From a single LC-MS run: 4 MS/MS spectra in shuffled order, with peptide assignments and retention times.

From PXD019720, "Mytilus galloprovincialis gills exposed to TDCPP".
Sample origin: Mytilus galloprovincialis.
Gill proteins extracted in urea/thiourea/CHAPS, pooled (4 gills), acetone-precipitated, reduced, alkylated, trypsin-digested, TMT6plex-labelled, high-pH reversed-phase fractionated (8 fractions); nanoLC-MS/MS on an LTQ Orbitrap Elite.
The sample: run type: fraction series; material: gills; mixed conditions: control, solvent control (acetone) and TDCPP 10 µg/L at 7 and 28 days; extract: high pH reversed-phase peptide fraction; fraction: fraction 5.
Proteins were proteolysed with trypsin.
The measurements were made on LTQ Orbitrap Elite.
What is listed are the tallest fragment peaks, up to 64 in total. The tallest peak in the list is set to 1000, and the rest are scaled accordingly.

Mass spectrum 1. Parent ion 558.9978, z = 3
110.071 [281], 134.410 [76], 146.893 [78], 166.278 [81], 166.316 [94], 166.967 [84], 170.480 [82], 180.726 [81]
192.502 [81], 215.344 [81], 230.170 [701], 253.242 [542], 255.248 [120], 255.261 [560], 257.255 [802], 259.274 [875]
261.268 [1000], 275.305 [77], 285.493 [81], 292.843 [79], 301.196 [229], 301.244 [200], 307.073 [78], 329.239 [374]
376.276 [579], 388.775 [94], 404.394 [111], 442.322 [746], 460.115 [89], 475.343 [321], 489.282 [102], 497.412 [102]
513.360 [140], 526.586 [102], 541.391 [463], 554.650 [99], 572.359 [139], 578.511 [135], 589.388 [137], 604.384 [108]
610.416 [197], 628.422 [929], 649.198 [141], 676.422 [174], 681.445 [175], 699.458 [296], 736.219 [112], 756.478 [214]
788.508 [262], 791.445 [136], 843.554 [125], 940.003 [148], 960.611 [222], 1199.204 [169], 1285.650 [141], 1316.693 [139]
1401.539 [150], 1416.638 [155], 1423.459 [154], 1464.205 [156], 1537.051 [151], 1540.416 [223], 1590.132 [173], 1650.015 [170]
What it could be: {"(tmt)-VLVSAGQDSNVK(tmt)": "99%"}
Peak annotations:
- tag ion, 230.170
- a1, 301.244
- b1, 329.239
- y1, 376.276
- b2, 442.322
- y2, 475.343
- b3, 541.391
- y3-NH3, 572.359
- y3, 589.388
- b4-H2O, 610.416
- b4, 628.422
- y4, 676.422
- b5-H2O, 681.445
- b5, 699.458
- b6, 756.478
- y5, 791.445
Retention time: 97.9 min

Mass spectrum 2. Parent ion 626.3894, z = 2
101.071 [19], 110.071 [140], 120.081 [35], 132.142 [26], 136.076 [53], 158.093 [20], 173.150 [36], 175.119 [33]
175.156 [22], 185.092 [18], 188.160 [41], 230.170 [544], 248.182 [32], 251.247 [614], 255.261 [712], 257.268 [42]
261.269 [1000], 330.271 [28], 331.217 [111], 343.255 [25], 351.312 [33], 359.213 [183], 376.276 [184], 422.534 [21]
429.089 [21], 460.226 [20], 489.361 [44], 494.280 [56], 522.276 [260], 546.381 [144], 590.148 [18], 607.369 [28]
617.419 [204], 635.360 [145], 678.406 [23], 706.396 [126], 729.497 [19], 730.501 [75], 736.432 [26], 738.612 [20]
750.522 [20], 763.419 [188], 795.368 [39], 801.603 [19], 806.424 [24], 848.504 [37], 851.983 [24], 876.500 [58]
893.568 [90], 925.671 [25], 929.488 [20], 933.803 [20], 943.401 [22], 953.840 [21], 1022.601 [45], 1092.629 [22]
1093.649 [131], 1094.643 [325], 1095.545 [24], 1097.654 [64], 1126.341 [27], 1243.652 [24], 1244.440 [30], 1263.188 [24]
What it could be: {"(tmt)-EYIAGIK(tmt)": "99%"}
Peak annotations:
- Imm-Y, 136.076
- tag ion, 230.170
- a1, 331.217
- b1, 359.213
- y1, 376.276
- y2, 489.361
- a2, 494.280
- b2, 522.276
- y3, 546.381
- a3, 607.369
- y4, 617.419
- b3, 635.360
- a4, 678.406
- b4, 706.396
- y5, 730.501
- b5, 763.419
- a6, 848.504
- b6, 876.500
- y6, 893.568
Retention time: 107.4 min

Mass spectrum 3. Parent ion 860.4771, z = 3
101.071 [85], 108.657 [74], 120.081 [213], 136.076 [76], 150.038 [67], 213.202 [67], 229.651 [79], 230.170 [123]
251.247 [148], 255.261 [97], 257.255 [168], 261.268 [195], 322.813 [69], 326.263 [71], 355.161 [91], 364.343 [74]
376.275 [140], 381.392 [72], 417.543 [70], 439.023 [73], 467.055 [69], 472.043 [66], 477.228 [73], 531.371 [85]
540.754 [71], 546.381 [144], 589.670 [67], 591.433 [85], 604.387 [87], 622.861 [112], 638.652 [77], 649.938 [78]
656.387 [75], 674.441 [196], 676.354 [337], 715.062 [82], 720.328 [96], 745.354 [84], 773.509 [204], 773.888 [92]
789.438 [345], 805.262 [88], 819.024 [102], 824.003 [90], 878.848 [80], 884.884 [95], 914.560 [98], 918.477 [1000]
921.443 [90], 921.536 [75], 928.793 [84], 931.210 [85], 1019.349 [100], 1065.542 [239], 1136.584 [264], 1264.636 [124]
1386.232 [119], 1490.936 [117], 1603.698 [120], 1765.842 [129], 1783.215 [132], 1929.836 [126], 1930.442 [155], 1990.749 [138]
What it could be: {"(tmt)-MVTDLEFAQVESQVVQGLK(tmt)": "99%"}
Peak annotations:
- Imm-Q, 101.071
- Imm-F, 120.081
- tag ion, 230.170
- y1, 376.275
- y3, 546.381
- y4, 674.441
- b4, 676.354
- y5, 773.509
- b5, 789.438
- b6, 918.477
- b7, 1065.542
- b8, 1136.584
- b9, 1264.636
Retention time: 216.5 min

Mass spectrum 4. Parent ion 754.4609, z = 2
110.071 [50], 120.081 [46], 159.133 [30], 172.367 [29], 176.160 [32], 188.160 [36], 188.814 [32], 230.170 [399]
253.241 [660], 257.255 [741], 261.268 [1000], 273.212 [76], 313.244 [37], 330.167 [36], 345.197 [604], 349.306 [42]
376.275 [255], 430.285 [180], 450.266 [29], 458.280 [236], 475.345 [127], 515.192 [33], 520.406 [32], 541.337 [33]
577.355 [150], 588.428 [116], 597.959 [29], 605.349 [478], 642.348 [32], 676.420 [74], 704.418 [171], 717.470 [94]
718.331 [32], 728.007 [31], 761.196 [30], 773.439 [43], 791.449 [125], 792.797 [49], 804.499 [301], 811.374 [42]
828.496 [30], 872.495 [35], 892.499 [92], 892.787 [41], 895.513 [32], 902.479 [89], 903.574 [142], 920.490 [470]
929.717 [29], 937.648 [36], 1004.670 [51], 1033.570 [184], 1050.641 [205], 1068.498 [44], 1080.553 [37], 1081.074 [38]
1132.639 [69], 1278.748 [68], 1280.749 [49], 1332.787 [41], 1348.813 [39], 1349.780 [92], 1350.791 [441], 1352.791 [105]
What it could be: {"(tmt)-DIFVSELVK(tmt)": "99%"}
Peak annotations:
- Imm-F, 120.081
- tag ion, 230.170
- int. SEL, 330.167
- b1, 345.197
- y1, 376.275
- a2, 430.285
- b2, 458.280
- y2, 475.345
- a3, 577.355
- y3, 588.428
- b3, 605.349
- a4, 676.420
- b4, 704.418
- y4, 717.470
- b5-H2O, 773.439
- b5, 791.449
- y5, 804.499
- a6, 892.499
- b6-H2O, 902.479
- y6, 903.574
- b6, 920.490
- b7, 1033.570
- y7, 1050.641
- b8, 1132.639
Retention time: 163.1 min